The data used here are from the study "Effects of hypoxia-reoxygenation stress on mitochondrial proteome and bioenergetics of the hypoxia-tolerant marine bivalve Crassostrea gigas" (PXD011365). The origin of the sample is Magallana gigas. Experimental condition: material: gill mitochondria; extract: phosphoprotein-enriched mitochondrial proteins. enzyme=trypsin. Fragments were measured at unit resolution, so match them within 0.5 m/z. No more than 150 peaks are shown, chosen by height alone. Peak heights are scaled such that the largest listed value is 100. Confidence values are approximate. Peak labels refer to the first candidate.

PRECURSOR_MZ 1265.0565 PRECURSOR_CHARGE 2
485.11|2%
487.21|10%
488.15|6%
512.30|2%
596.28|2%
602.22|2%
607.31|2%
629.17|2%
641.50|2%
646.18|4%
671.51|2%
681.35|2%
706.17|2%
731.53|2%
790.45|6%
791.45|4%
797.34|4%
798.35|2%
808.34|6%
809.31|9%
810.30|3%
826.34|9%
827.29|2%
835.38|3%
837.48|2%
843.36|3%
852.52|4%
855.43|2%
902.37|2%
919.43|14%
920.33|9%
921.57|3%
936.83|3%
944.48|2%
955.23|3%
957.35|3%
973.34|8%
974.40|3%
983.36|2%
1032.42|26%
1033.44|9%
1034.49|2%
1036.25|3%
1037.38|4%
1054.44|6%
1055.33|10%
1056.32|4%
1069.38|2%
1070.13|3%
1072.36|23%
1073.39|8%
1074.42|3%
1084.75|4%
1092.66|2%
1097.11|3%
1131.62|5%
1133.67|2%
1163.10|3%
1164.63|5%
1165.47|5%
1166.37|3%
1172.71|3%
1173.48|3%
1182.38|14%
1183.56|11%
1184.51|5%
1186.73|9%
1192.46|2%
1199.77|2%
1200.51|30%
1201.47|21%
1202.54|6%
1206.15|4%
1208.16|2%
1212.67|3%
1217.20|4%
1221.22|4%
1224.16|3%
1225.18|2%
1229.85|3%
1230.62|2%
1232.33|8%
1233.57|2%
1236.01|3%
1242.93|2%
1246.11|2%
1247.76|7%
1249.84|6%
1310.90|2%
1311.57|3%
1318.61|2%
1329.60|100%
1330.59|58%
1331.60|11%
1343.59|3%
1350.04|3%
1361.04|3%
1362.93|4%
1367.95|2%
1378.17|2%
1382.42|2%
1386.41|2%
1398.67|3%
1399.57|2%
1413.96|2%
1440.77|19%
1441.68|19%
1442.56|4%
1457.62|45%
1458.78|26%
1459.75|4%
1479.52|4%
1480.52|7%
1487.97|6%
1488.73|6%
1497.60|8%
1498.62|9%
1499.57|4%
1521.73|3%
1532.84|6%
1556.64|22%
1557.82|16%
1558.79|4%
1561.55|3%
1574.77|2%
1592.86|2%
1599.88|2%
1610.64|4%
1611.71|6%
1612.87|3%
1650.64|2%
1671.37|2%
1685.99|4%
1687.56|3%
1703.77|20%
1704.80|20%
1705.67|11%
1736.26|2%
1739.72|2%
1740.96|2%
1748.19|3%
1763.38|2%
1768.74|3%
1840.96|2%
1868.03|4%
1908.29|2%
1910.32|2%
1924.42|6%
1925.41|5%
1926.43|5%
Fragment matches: 487.21 y4, 602.22 y5, 790.45 y7, 919.43 y8, 1032.42 y9, 1131.62 y10, 1329.60 y12, 1457.62 y13, 1556.64 y14, 1703.77 y15, 826.34 b7, 973.34 b8, 1072.36 b9, 1200.51 b10, 1497.60 b13, 1610.64 b14, 1739.72 b15, 1311.57 y12-H2O, 646.18 b6-NH3, 809.31 b7-NH3, 955.23 b8-H2O, 1054.44 b9-H2O, 1055.33 b9-NH3, 1182.38 b10-H2O, 1479.52 b13-H2O, 1480.52 b13-NH3, 791.45 y7 iso1, 810.30 b7-NH3 iso1, 827.29 b7 iso1, 920.33 y8 iso1, 974.40 b8 iso1, 1033.44 y9 iso1, 1056.32 b9-NH3 iso1, 1073.39 b9 iso1, 1183.56 b10-H2O iso1, 1201.47 b10 iso1, 1330.59 y12 iso1, 1458.78 y13 iso1, 1498.62 b13 iso1, 1557.82 y14 iso1, 1704.80 y15 iso1
Candidate sequences:
1. C[+57.0215]DDSQGYFVQPTVIETSDPQDK	0.99
Mass error: -1.1 ppm
Share of listed intensity explained: 61%
Bond coverage: 10 of 21
Measured neutral mass: 2528.098 Da